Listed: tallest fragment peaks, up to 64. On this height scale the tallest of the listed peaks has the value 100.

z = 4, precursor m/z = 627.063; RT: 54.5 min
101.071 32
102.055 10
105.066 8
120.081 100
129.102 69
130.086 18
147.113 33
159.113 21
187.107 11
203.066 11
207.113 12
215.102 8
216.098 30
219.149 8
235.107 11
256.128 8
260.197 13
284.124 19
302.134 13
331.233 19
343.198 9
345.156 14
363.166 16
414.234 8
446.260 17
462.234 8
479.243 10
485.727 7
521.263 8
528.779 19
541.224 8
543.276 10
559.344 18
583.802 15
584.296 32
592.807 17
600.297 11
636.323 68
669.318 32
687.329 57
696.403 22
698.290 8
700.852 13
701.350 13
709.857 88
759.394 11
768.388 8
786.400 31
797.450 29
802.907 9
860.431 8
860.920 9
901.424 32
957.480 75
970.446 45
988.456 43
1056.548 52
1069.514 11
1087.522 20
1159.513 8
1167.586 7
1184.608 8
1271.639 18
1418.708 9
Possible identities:
- KVN[+0.9840]AEGSVDSVFSQVC[+57.0215]THLDALK (high, 98%)
Chemical formula: C107H173N29O38S
Bonds covered: 20 of 22
Taxon: Homo sapiens
Residues the ladder does not order: K1-N3
Interpreted peaks: 101.071 is immonium Q, 102.055 is immonium E, 120.081 is immonium F, 129.102 is y1-H2O, 130.086 is y1-NH3, 147.113 is y1, 159.113 is SV-CO internal, 187.107 is SV internal, 203.066 is DS internal, 207.113 is FS-CO internal, 215.102 is VN[+0.9840] internal, 216.098 is SQ internal, 235.107 is FS internal, 260.197 is y2, 284.124 is SVD-H2O internal, 302.134 is SVD internal, 331.233 is y3, 343.198 is b3, 345.156 is FSQ-H2O internal, 363.166 is FSQ internal, 414.234 is b4, 446.260 is y4, 462.234 is VFSQ internal, 479.243 is y8(2+), 485.727 is b10-H2O(2+), 528.779 is y9(2+), 543.276 is b5, 559.344 is y5, 583.802 is y10-H2O(2+), 584.296 is y10-NH3(2+), 592.807 is y10(2+), 600.297 is b6, 636.323 is y11(2+), 669.318 is b7-H2O, 687.329 is b7, 696.403 is y6, 700.852 is y12-H2O(2+), 701.350 is y12-NH3(2+), 709.857 is y12(2+), 759.394 is y13(2+), 768.388 is b8-H2O, 786.400 is b8, 797.450 is y7, 802.907 is y14(2+), 901.424 is b9, 957.480 is y8, 970.446 is b10-H2O, 988.456 is b10, 1056.548 is y9, 1069.514 is b11-H2O, 1087.522 is b11, 1167.586 is y10-NH3, 1184.608 is y10, 1271.639 is y11, 1418.708 is y12

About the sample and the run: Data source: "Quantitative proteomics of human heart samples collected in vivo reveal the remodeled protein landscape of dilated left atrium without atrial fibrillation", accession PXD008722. Species sampled: Homo sapiens. Sample conditions: material: right atrium biopsy; clinical group: mitral valve regurgitation; fraction: 4. The peptides come from proteins digested with trypsin. Instrument: Q Exactive; fragmentation: HCD.